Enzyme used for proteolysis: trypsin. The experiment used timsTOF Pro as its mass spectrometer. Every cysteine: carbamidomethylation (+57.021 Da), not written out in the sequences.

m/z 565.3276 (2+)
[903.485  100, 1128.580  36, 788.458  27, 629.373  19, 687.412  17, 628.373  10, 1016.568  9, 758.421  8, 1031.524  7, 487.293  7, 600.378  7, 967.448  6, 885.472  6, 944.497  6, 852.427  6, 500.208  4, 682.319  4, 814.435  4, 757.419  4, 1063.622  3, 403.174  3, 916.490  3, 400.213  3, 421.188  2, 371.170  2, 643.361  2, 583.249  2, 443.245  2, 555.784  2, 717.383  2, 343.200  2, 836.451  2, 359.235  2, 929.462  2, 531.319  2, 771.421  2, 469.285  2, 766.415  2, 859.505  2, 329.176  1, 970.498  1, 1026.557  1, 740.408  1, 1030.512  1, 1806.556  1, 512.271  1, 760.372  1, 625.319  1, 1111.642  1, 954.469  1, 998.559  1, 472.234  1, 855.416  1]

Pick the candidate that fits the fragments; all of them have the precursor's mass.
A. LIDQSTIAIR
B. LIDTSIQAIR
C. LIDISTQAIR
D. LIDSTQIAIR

B, sequence LIDTSIQAIR.

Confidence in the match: 0.99
What each peak is: 359.235 -> y3+ | 487.293 -> y4+ | 600.378 -> y5+ | 687.412 -> y6+ | 788.458 -> y7+ | 903.485 -> y8+ | 1016.568 -> y9+ | 443.245 -> b4+ | 643.361 -> b6+ | 771.421 -> b7+ | 469.285 -> y4-H2O+ | 885.472 -> y8-H2O+ | 998.559 -> y9-H2O+ | 512.271 -> b5-H2O+ | 400.213 -> internal SIQA
Likely also present: YDGIVECFK/2 at m/z 565.76, with 583.249 -> y4+ | 682.319 -> y5+ | 852.427 -> y7+ | 967.448 -> y8+